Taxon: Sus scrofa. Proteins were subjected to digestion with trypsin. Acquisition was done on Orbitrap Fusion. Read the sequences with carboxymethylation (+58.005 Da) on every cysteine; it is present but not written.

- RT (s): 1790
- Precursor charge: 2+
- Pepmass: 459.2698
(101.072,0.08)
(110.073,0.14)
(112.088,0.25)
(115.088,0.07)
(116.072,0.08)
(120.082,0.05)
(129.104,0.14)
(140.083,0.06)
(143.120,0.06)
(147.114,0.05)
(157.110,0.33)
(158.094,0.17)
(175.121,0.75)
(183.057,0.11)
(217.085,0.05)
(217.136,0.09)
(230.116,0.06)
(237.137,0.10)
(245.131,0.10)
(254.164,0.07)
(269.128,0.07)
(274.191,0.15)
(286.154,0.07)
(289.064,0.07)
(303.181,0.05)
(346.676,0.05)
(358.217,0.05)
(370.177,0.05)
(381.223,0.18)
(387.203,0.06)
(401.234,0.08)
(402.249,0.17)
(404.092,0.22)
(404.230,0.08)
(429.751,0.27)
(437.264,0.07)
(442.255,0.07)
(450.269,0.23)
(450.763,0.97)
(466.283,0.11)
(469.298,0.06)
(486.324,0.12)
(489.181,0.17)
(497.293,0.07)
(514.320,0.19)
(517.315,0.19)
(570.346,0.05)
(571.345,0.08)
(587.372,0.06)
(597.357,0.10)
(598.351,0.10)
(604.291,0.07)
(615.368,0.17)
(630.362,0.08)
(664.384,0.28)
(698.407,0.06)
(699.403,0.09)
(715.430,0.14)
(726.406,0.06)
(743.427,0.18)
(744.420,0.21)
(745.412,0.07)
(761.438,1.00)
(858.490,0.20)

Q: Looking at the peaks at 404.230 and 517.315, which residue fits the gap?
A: Observed difference: 113.085. Matching residue: leucine or isoleucine (L/I). Residue mass: 113.084.

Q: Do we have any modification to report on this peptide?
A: No modifications to list.

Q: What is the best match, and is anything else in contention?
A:
- RPFLTQR	high

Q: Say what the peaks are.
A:
* 175.121 = y1+
* 303.181 = y2+
* 404.230 = y3+
* 517.315 = y4+
* 664.384 = y5+
* 761.438 = y6+
* 381.223 = y6++
* 254.164 = b2+
* 401.234 = b3+
* 514.320 = b4+
* 615.368 = b5+
* 743.427 = b6+
* 157.110 = y1-H2O+
* 158.094 = y1-NH3+
* 286.154 = y2-NH3+
* 387.203 = y3-NH3+
* 237.137 = b2-NH3+
* 497.293 = b4-NH3+
* 597.357 = b5-H2O+
* 726.406 = b6-NH3+
* 486.324 = a4+
* 587.372 = a5+
* 715.430 = a6+
* 450.269 = parent-H2O++
* 450.763 = parent-NH3++
* 217.136 = int. PF-CO
* 230.116 = int. TQ
* 245.131 = int. PF
* 358.217 = int. PFL
* 101.072 = Q immonium
* 112.088 = R-NH3 immonium
* 120.082 = F immonium